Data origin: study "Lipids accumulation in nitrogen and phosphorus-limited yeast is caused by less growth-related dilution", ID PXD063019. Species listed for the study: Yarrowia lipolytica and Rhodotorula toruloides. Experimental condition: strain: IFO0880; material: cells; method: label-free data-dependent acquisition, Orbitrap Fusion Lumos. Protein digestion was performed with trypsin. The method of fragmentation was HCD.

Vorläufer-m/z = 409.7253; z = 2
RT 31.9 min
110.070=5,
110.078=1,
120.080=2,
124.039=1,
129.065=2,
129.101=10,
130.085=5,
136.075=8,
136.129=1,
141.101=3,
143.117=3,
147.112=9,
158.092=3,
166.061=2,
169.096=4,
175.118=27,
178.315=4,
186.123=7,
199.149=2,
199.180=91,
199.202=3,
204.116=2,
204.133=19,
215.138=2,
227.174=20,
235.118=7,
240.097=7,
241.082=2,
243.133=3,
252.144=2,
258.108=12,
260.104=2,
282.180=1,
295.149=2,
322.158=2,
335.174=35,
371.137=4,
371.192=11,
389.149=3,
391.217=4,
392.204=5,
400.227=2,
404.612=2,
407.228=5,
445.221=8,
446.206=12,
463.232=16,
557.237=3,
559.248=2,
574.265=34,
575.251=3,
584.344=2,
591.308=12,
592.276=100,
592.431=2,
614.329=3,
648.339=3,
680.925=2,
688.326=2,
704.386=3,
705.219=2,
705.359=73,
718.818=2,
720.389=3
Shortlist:
1) LLEQMGK (firm, 99%)
Mods: none
Bonds covered: 6 of 6
Observed mass: 817.436 Da
Peak annotations: 129.101 is y1-H2O; 130.085 is y1-NH3; 147.112 is y1; 186.123 is y2-H2O; 199.180 is a2; 204.133 is y2; 215.138 is internal LE-CO; 227.174 is b2; 240.097 is internal EQ-H2O; 243.133 is internal LE; 258.108 is internal EQ; 260.104 is internal QM; 335.174 is y3; 371.137 is internal EQM-H2O; 371.192 is internal LEQ; 389.149 is internal EQM; 445.221 is y4-H2O; 446.206 is y4-NH3; 463.232 is y4; 574.265 is y5-H2O; 575.251 is y5-NH3; 592.276 is y5; 688.326 is y6-NH3; 705.359 is y6